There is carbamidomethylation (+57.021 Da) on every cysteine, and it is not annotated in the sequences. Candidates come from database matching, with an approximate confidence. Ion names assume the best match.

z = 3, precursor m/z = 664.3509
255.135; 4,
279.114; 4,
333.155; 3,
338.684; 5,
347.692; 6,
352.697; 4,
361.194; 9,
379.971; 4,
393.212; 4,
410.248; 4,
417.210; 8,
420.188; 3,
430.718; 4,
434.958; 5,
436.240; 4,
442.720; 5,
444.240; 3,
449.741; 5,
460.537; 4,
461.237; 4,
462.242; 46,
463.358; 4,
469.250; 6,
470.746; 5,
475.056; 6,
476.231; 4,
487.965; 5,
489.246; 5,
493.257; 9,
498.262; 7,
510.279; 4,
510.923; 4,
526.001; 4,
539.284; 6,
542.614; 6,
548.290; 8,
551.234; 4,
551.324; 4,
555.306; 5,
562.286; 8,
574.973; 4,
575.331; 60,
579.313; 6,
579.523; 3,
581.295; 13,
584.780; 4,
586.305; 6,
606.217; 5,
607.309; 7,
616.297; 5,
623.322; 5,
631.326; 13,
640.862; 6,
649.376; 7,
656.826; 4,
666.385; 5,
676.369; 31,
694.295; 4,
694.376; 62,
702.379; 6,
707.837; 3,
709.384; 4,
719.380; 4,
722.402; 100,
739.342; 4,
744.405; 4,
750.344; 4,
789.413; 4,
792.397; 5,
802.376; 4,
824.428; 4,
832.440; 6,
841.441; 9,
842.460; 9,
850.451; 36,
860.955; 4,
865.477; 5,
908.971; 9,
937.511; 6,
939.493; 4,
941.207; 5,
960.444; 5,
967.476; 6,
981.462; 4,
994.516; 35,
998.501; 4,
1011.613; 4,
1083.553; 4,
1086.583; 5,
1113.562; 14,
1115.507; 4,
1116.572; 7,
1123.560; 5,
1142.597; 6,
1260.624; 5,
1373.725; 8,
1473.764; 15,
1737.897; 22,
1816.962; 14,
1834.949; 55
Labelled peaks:
mz,ion
361.194,y2
462.242,y3
575.331,y4
722.402,y5
469.250,y7^2+
994.516,y8
1737.897,y15
1834.949,y16
850.451,b9
1816.962,b17
444.240,y3-H2O
352.697,y5-H2O^2+
489.246,y8-NH3^2+
562.286,y9-H2O^2+
860.955,y15-NH3^2+
908.971,y16-H2O^2+
719.380,b8-H2O
832.440,b9-H2O
1123.560,b12-H2O
393.212,internal-PPPT
420.188,internal-FGSQ
548.290,internal-FLTW
581.295,internal-PPPTTS
First choice: GVPPPTTSLFGSQFLTWR
Reliability: near certain
Theoretical neutral mass: 1990.0312 Da
Matched intensity: 48%
Bond coverage: 10 of 17
Precursor neutral mass: 1990.031 Da

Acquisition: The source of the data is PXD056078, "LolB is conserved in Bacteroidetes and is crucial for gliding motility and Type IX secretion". Taxonomy: Flavobacterium johnsoniae. Proteins were digested with trypsin. Tandem mass spectra were obtained on timsTOF Pro.